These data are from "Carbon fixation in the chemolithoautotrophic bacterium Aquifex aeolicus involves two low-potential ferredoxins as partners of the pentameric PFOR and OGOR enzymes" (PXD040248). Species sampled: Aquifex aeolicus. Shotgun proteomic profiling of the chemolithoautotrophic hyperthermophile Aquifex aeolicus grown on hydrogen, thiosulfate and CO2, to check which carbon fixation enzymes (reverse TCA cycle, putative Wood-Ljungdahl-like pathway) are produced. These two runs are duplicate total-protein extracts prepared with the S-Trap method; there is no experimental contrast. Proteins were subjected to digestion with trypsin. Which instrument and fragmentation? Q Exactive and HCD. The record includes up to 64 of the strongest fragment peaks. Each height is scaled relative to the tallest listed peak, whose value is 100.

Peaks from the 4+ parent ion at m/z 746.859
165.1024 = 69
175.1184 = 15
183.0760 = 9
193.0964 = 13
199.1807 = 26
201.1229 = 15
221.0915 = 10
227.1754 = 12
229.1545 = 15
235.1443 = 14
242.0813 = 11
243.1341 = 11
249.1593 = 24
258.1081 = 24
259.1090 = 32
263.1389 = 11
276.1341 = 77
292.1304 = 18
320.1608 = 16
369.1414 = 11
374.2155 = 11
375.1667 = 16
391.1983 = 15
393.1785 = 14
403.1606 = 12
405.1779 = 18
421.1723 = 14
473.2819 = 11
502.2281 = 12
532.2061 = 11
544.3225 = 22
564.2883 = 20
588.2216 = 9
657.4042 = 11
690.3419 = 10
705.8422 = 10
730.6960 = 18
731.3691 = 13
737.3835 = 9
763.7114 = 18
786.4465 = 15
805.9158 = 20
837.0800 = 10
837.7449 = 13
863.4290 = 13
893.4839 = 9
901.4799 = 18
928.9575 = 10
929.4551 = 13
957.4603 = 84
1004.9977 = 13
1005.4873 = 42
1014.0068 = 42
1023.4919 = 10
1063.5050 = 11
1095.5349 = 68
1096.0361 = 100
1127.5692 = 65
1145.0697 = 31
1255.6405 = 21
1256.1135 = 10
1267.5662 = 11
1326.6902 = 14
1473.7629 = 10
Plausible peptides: {"FQEAGYVYIGMDHFAKPEDELAVAQR": "confident, 99%"}
Modifications: none
Chemical formula: C135H198N34O41S
Calculated mass: 2983.4174 Da
Bonds covered: 20 of 25
Protein: Oxygen-independent coproporphyrinogen III oxidase (hemN, O67886)
Location: 277-302
Peak identities: {"1096.0361": "y19 2+ M+1", "957.4603": "y17 2+", "276.1341": "b2", "1095.5349": "y19 2+", "1127.5692": "y10", "1005.4873": "y18-NH3 2+", "1014.0068": "y18 2+", "259.1090": "b2-NH3", "1145.0697": "y20 2+", "258.1081": "int. QE", "544.3225": "y5", "805.9158": "y14 2+", "564.2883": "y10 2+", "292.1304": "int. AGY", "405.1779": "b3", "763.7114": "y20 3+", "901.4799": "y8", "730.6960": "y19 3+", "320.1608": "int. GYV", "391.1983": "int. AGYV", "786.4465": "y7", "175.1184": "y1", "1326.6902": "y12", "235.1443": "int. YV-CO", "421.1723": "int. EAGY", "1004.9977": "y18-H2O 2+", "929.4551": "y16 2+ M+1", "193.0964": "int. GY-CO", "863.4290": "y15 2+", "657.4042": "y6", "473.2819": "y4", "243.1341": "int. EL", "374.2155": "y3", "263.1389": "int. YV", "221.0915": "int. GY", "928.9575": "y16 2+", "1473.7629": "y13", "837.0800": "y22 3+", "737.3835": "y13 2+"}